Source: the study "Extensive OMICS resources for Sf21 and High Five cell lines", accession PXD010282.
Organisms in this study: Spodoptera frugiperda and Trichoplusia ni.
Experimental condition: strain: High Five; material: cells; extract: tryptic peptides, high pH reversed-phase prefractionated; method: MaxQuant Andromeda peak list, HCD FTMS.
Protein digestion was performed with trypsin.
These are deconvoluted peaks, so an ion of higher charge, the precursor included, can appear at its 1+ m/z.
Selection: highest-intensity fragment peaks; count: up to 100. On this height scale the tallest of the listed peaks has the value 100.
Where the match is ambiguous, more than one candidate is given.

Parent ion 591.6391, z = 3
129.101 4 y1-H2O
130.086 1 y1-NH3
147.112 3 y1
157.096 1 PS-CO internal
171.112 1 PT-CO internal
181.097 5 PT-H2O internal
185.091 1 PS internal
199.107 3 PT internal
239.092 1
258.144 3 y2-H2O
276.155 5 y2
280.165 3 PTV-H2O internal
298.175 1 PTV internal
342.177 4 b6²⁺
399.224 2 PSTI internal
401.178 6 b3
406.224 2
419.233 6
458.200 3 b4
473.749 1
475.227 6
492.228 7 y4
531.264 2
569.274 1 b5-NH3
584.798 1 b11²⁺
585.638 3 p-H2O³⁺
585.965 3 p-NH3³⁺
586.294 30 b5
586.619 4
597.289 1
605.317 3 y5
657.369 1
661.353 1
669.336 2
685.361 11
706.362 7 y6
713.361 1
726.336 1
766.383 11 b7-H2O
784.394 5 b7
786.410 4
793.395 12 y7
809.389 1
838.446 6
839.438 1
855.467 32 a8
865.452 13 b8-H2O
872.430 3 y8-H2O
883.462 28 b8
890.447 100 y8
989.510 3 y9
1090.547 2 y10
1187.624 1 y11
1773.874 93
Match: REDGKPTVPSTISEEK (0.99)
Modifications: none
Matched intensity: 68%
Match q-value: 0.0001
Protein's organism: Trichoplusia ni
Observed mass: 1771.895 Da